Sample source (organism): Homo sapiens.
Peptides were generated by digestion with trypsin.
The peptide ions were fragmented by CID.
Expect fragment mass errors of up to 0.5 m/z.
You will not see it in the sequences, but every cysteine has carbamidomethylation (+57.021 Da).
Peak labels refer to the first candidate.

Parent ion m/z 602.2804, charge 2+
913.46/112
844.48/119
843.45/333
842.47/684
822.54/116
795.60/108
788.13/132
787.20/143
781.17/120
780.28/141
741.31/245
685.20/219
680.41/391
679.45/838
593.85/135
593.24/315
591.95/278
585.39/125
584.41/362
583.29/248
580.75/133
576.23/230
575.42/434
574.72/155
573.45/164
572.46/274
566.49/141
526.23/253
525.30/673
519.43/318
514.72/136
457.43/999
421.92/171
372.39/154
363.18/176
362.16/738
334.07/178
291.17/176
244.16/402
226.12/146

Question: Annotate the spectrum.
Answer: 226.12: y2-H2O, 244.16: y2, 291.17: b2, 362.16: b3, 363.18: b3 iso1, 372.39: y3, 421.92: y6 2+, 457.43: y7 2+, 514.72: y8 2+, 519.43: y4, 525.30: b4, 526.23: b4 iso1, 593.24: precursor-H2O 2+, 679.45: y5, 680.41: y5 iso1, 685.20: b5, 842.47: y6, 843.45: y6 iso1, 913.46: y7

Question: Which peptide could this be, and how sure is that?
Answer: [+27.9949]-FDAYCFKPK - 0.90

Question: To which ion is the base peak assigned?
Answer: The m/z 457.43 peak is y7 2+, meaning the last 7 residues (AYCFKPK), charge 2+.

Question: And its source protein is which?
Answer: Versican core protein (VCAN, P13611), residues 341 to 349.

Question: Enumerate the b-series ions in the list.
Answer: b2, b3, b4 and b5.

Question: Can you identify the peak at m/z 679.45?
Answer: m/z: 679.45 | Ion: y5 | Description: the last 5 residues (CFKPK), charge 1+